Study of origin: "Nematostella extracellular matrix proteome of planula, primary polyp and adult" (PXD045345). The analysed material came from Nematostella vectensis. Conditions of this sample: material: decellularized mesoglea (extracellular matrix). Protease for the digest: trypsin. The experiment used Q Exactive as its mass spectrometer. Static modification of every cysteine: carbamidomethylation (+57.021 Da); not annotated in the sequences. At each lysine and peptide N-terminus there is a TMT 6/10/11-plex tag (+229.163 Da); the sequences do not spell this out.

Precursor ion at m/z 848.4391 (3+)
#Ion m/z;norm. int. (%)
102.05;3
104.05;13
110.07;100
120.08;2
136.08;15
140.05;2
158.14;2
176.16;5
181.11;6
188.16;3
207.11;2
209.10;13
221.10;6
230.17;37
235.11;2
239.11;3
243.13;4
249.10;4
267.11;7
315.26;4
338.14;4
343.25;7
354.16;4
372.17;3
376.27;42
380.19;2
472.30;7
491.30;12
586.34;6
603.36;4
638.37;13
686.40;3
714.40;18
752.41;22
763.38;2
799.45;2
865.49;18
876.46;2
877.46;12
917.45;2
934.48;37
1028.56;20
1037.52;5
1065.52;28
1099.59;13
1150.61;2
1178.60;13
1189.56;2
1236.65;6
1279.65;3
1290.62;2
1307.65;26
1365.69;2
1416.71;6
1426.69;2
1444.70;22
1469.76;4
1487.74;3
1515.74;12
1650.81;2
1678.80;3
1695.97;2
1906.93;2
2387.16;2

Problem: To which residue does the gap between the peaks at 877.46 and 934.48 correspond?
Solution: The match is glycine (G): gap 57.02, residue mass 57.02.

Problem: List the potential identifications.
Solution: IENQYGMLEHAYLNFDK (prob. 99%)

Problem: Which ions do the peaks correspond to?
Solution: 376.27 y1; 491.30 y2; 638.37 y3; 752.41 y4; 865.49 y5; 1028.56 y6; 1099.59 y7; 1236.65 y8; 1365.69 y9; 343.25 b1; 472.30 b2; 586.34 b3; 714.40 b4; 877.46 b5; 934.48 b6; 1065.52 b7; 1178.60 b8; 1307.65 b9; 1444.70 b10; 1515.74 b11; 1678.80 b12; 917.45 b6-17; 1290.62 b9-17; 1426.69 b10-18; 315.26 a1; 686.40 a4; 1037.52 a7; 1150.61 a8; 1279.65 a9; 1416.71 a10; 1487.74 a11; 1650.81 a12; 181.11 HA-28 internal; 207.11 AY-28 internal; 209.10 HA internal; 235.11 AY internal; 239.11 EH-28 internal; 243.13 LE internal; 249.10 EH-18 internal; 267.11 EH internal; 338.14 EHA internal; 372.17 HAY internal; 380.19 LEH internal; 102.05 Imm-E; 104.05 Imm-M; 110.07 Imm-H; 120.08 Imm-F; 136.08 Imm-Y; 230.17 cleaved tag

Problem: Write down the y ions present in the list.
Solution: y1, y2, y3, y4, y5, y6, y7, y8 and y9.